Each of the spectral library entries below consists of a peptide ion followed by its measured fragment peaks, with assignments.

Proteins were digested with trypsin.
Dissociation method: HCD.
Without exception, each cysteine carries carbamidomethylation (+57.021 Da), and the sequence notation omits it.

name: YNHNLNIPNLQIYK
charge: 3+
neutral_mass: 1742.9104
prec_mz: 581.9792
productMz: [875.500,756.346,453.247,438.255,325.188,642.303,426.705,529.217,199.181,852.403,778.442,212.103,200.140,283.145,739.318,337.071,566.329,310.174,869.431,664.404,156.078,404.196,227.176,228.134,307.656,175.120,648.331,412.708,173.074,173.129,252.109,378.677,479.232,178.053,840.432,823.377,728.354,551.325,415.174,226.119,378.182,235.120,242.150,591.797,618.279,207.114,420.711,436.220,779.457,185.166,858.490,201.124,347.652,229.116,183.114,260.200,210.026,593.298,534.305,370.163,1182.564,759.428,425.251,159.077]
RelativeIntensity: [100,66,37,33,31,30,29,26,26,25,24,24,22,21,21,21,21,20,20,20,20,20,19,19,19,18,18,17,17,17,15,15,15,14,13,13,13,13,13,13,12,10,10,10,10,10,10,10,10,10,9,9,9,9,9,9,8,8,8,8,8,8,8,8]
ion: ["y7","b6","internal PNLQ","y7++","internal NIP","b5","b7-NH3++","b4",null,"b7-NH3","y6","internal PN","internal NL-CO",null,"b6-NH3",null,"internal PNLQI","y2","b7","y5",null,null,null,"internal NL",null,null,null,null,null,null,"internal NH","b6++",null,null,null,null,"a6","y4","b3",null,null,null,"internal LQ",null,null,null,null,null,null,null,null,null,null,null,null,null,null,null,null,"b6-NH3++",null,null,null,null]
Reliability: firm

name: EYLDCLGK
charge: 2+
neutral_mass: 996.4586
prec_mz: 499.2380
productMz: [120.081,289.162,110.071,633.260,372.169,592.276,518.237,585.279,247.107,705.359,136.076,389.198,471.236,159.092,265.119,477.248,130.065,204.135,344.169,129.103,119.082,417.190,767.442,352.680,481.838,147.113,175.120,404.191,354.158,732.344,237.134,230.115,317.218,616.239,272.135,704.350,116.071,310.176,745.283,463.827,298.139,285.135,548.778,209.140,112.087,744.289,207.113,654.352,187.145,501.204,474.219,344.666,227.066,593.266,715.324,762.307,161.092,435.202,160.093,130.052,171.076,196.075]
RelativeIntensity: [100,53,53,40,28,25,23,21,21,21,21,18,17,17,16,15,15,15,14,14,13,12,12,12,11,11,11,11,10,10,9,9,9,8,8,7,7,7,6,6,6,6,6,6,6,6,6,5,5,5,5,5,5,4,4,4,4,4,4,4,4,3]
ion: [null,null,null,null,null,"y5",null,null,null,"y6","imm(Y)",null,null,null,"a2","y4",null,"y2",null,"y1-H2O",null,null,null,null,null,"y1",null,null,null,null,null,null,"y3",null,null,null,null,null,null,null,null,null,null,null,null,null,null,null,null,null,null,"y6-NH3++",null,null,null,null,null,null,null,null,null,null]
Reliability: firm